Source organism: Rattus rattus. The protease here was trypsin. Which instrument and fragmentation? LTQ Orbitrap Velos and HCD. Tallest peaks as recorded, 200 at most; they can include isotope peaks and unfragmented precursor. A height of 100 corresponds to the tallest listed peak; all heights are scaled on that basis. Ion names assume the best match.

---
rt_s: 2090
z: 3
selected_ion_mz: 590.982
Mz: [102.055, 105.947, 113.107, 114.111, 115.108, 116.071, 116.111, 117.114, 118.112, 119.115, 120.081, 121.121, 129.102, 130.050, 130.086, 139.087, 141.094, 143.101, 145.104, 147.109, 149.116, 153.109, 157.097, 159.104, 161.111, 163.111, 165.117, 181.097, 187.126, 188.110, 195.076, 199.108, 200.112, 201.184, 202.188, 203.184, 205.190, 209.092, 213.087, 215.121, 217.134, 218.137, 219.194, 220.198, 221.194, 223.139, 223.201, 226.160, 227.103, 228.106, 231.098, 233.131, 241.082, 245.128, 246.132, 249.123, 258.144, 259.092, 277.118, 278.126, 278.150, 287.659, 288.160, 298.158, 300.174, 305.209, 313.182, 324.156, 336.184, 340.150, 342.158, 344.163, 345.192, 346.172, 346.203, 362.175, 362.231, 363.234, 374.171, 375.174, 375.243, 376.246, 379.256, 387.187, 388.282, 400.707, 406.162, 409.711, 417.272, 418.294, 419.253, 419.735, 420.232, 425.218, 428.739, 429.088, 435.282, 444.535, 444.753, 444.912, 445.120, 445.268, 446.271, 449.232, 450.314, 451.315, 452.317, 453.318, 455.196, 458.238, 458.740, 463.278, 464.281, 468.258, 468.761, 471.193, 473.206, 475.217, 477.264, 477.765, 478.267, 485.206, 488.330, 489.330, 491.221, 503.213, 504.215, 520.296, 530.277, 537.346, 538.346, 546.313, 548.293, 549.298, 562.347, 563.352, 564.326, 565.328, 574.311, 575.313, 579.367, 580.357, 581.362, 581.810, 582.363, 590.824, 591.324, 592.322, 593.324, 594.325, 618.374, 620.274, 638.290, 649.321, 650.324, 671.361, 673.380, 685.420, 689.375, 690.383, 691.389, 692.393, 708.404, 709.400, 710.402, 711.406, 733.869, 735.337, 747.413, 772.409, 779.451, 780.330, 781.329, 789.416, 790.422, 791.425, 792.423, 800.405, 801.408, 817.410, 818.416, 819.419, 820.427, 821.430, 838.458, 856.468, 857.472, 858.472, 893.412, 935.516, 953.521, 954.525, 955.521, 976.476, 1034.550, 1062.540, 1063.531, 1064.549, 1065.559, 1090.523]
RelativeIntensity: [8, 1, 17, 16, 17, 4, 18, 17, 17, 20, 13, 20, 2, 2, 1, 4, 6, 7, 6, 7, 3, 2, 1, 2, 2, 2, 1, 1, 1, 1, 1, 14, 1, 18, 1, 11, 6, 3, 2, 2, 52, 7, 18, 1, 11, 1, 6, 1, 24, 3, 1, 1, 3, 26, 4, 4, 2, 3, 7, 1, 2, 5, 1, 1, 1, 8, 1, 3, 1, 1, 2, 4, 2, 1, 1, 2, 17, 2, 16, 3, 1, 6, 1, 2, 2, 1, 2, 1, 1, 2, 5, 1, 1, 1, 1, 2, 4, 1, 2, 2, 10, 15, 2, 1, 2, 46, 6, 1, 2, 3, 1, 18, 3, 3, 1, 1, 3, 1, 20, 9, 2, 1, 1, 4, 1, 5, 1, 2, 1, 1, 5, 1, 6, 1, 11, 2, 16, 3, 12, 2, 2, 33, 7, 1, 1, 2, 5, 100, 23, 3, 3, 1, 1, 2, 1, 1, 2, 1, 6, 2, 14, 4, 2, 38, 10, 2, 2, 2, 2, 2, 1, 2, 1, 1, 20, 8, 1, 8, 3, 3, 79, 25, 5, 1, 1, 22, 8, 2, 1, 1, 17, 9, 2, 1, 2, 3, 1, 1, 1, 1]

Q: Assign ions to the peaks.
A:
mz,ion
102.06,imm. E
113.11,reporter
114.11,reporter
115.11,reporter
116.11,reporter
117.11,reporter
118.11,reporter
119.12,reporter
121.12,reporter
199.11,internal EP-CO
200.11,internal EP-CO M+1
209.09,internal EP-H2O
213.09,internal TE-H2O
217.13,internal PF-CO
218.14,internal PF-CO M+1
226.16,y1++
227.10,internal EP
228.11,internal EP M+1
231.10,internal TE
241.08,internal EE-H2O
245.13,internal PF
246.13,internal PF M+1
249.12,internal FE-CO
259.09,internal EE
277.12,internal FE
278.13,internal FE M+1
305.21,tag ion
324.16,internal PEP
362.23,b1
363.23,b1 M+1
374.17,internal EPF
375.17,internal EPF M+1
406.16,internal FEE
419.74,y4-H2O++
428.74,y4++
435.28,a2
445.27,b2-H2O
446.27,b2-H2O M+1
451.32,y1
452.32,y1 M+1
453.32,y1 M+2
463.28,b2
464.28,b2 M+1
468.26,y5-H2O++
468.76,y5-H2O++ M+1
477.26,y5++
477.77,y5++ M+1
478.27,y5++ M+2
503.21,internal EPFE
504.22,internal EPFE M+1
562.35,y2-H2O
563.35,y2-H2O M+1
564.33,a3
565.33,a3 M+1
574.31,b3-H2O
575.31,b3-H2O M+1
580.36,y2
581.36,y2 M+1
582.36,y2 M+2
671.36,b4-H2O
689.38,b4
690.38,b4 M+1
691.39,y3-H2O
692.39,y3-H2O M+1
709.40,y3
710.40,y3 M+1
711.41,y3 M+2
790.42,a5
791.43,a5 M+1
792.42,a5 M+2
800.41,b5-H2O
801.41,b5-H2O M+1
818.42,b5
819.42,b5 M+1
820.43,b5 M+2
821.43,b5 M+3
838.46,y4-H2O
856.47,y4
857.47,y4 M+1
858.47,y4 M+2
935.52,y5-H2O
953.52,y5
954.53,y5 M+1
955.52,y5 M+2
1034.55,a7
1062.54,b7
1063.53,b7 M+1
1064.55,y6-H2O
1065.56,y6-H2O M+1

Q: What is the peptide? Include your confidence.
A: (itraq8)-GTEPEPFEEK(itraq8) (prob. 99%)

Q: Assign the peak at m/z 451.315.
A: The peak at m/z 451.315 is assigned to y1, which represents the last residue (K), charge 1+.

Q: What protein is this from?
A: Large ribosomal subunit protein uL2m (Mrpl2, Q498T4, Rattus norvegicus), residues 115 to 124.

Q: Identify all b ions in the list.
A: b1, b2, b4, b5 and b7.